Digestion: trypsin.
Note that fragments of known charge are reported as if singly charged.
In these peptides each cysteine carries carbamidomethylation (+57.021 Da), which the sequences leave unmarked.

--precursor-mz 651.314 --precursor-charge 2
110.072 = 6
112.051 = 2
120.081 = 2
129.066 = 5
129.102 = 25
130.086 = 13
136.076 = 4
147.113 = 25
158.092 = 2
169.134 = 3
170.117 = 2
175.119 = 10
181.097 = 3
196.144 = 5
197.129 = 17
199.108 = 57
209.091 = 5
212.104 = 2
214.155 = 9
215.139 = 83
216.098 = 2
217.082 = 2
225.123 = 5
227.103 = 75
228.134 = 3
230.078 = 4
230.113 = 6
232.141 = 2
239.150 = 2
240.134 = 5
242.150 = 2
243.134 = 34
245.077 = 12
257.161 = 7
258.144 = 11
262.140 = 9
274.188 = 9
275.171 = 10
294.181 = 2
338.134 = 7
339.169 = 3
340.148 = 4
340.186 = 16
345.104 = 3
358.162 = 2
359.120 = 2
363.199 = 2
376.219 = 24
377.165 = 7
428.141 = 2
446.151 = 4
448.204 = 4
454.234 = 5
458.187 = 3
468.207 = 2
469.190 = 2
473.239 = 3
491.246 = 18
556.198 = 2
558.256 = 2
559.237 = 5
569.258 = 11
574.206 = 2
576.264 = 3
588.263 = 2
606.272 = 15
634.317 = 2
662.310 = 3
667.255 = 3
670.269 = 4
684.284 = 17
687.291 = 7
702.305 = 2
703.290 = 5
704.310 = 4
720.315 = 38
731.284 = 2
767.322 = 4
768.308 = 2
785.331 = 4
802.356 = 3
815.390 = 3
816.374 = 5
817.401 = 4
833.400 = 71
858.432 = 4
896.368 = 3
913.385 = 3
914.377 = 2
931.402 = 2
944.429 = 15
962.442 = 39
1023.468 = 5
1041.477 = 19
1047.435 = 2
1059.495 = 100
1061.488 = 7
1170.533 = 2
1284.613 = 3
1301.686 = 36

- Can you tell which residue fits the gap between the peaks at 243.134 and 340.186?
  The interval measures 97.052 and matches proline (P), residue mass 97.053.

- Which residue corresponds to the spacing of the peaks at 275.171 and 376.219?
  The spacing of 101.048 matches threonine (T), whose residue mass is 101.048.

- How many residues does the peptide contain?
  Length: 11 residues.

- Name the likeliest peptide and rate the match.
  * IEPELNDDTQK 0.99

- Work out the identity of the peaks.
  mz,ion
129.10,y1-H2O
130.09,y1-NH3
147.11,y1
199.11,int EP-CO
209.09,int EP-H2O
212.10,int TQ-H2O
215.14,a2
217.08,int DT
225.12,b2-H2O
227.10,int EP
228.13,int LN
230.08,int ND
230.11,int TQ
243.13,b2
257.16,y2-H2O
258.14,y2-NH3
275.17,y2
340.19,b3
345.10,int NDD
376.22,y3
446.15,int NDDT
458.19,int LNDD
473.24,y4-H2O
491.25,y4
569.26,int PELND
588.26,y5-H2O
606.27,y5
684.28,int PELNDD
702.31,y6-H2O
703.29,y6-NH3
720.32,y6
815.39,y7-H2O
816.37,y7-NH3
833.40,y7
944.43,y8-H2O
962.44,y8
1041.48,y9-H2O
1059.50,y9
1170.53,y10-H2O

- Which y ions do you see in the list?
  y1, y2, y3, y4, y5, y6, y7, y8 and y9.

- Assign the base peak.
  Ion y9 is the peak at m/z 1059.495: the last 9 residues (PELNDDTQK), charge 1+.

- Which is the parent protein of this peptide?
  Exosome complex component 10 homolog (LOC118264918, A0A9R0CYH7, Spodoptera frugiperda), residues 684 to 694.